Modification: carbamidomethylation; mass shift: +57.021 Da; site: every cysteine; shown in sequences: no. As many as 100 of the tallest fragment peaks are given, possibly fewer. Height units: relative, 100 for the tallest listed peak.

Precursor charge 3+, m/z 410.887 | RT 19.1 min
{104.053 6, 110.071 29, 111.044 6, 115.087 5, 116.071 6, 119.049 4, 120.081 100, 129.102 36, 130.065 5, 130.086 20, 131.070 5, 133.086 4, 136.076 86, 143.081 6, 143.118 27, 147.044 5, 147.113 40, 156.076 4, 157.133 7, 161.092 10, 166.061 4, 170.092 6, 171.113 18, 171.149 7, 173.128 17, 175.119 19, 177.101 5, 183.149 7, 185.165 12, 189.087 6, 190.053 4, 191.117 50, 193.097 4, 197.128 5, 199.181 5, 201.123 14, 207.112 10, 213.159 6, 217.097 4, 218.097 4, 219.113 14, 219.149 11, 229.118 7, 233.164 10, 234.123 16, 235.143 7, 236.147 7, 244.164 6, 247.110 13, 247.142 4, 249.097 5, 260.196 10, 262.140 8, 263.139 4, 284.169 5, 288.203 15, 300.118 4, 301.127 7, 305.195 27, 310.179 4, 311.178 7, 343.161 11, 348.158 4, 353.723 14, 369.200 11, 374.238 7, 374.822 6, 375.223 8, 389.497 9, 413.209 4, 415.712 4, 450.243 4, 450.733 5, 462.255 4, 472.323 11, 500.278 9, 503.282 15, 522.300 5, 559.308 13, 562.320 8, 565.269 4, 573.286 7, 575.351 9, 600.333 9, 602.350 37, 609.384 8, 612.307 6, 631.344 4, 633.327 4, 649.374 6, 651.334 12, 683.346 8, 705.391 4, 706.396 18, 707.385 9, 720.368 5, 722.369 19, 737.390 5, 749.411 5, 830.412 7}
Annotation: {"147.113": "y1 +K", "284.169": "y2 +H", "413.209": "y3 +E", "207.112": "y3^2", "612.307": "y5 +AQ", "683.346": "y6 +A", "830.412": "y7 +F", "415.712": "y7^2", "189.087": "b2 +TS", "129.102": "y1-H2O", "130.086": "y1-NH3", "161.092": "a2", "110.071": "H immonium", "120.081": "F immonium"}
Peptide call: TSIVFAAQEHK (99%)
Calculated mass: 1229.6404 Da
Bond coverage: 7 of 10
Order not fixed by the main ion series: T1-S2, I3-V4, A7-Q8

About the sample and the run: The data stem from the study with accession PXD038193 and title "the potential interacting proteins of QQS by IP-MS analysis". Organism: Arabidopsis thaliana. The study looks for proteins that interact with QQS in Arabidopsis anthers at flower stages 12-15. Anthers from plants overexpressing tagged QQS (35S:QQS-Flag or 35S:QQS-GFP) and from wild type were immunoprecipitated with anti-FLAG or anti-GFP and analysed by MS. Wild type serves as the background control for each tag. The sample: material: anthers; time: flower stage 12-15; genotype: QQS overexpression (35S:QQS-GFP); extract: anti-GFP immunoprecipitation. Proteins were digested with trypsin. Mass spectrometer LTQ, fragmentation HCD.